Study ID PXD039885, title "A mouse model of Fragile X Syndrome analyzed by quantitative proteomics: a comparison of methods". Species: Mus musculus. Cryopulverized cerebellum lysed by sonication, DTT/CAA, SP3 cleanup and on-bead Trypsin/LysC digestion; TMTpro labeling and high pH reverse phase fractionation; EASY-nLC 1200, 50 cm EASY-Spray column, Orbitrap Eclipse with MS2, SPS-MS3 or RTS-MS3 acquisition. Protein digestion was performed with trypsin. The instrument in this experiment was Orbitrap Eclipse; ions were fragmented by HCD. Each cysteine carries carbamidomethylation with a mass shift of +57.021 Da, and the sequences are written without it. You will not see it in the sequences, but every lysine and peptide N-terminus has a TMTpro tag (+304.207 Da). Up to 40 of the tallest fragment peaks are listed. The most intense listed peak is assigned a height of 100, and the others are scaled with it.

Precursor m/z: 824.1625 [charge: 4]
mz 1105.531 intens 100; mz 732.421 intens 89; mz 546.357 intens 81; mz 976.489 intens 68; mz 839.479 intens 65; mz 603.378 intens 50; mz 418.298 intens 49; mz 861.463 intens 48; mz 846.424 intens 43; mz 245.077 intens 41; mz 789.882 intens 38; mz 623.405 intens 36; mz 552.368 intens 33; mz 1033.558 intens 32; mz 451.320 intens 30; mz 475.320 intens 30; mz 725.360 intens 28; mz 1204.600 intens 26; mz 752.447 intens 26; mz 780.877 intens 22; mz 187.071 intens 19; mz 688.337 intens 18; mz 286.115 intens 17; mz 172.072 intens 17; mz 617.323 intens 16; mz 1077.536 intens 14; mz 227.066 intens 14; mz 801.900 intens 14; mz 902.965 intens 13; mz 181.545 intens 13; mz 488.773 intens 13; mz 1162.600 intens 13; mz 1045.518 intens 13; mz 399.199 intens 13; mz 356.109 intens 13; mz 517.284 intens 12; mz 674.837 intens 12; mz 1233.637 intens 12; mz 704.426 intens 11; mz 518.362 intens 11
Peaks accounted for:
m/z 1105.531: b8
m/z 732.421: b5
m/z 546.357: b3
m/z 976.489: b7
m/z 839.479: y5
m/z 603.378: b4
m/z 418.298: b1
m/z 861.463: b6
m/z 846.424: y13++
m/z 245.077: int(ED)
m/z 789.882: y12++
m/z 623.405: y3
m/z 552.368: y2
m/z 1033.558: y7
m/z 451.320: y1
m/z 475.320: b2
m/z 725.360: y11++
m/z 1204.600: b9
m/z 752.447: y4
m/z 780.877: y12-H2O++
m/z 187.071: int(GE)
m/z 286.115: int(NGN)
m/z 172.072: int(NG)
m/z 617.323: y9++
m/z 1077.536: a8
m/z 227.066: int(ED-H2O)
m/z 902.965: y14++
m/z 488.773: y6++
m/z 1162.600: y8
m/z 1045.518: y17++
m/z 399.199: int(NGNL)
m/z 517.284: y7++
m/z 674.837: y10++
m/z 1233.637: y9
m/z 704.426: a5
m/z 518.362: a3
Peptide: LGAGEEDEVNGNLLETDAEGHSEATK
Estimated probability: 99%
Competing matches: none in contention
Modified residues: only the fixed ones; Elemental formula: C125[13C]14H223N33[15N]4O54; Precursor error: +0.5 ppm; Explained intensity: 95%; Bonds covered: 23 of 25; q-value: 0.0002; Source protein: Dystonin (Dst, Q91ZU6); Neutral mass: 3292.621 Da; Order taken from the database: N10-N12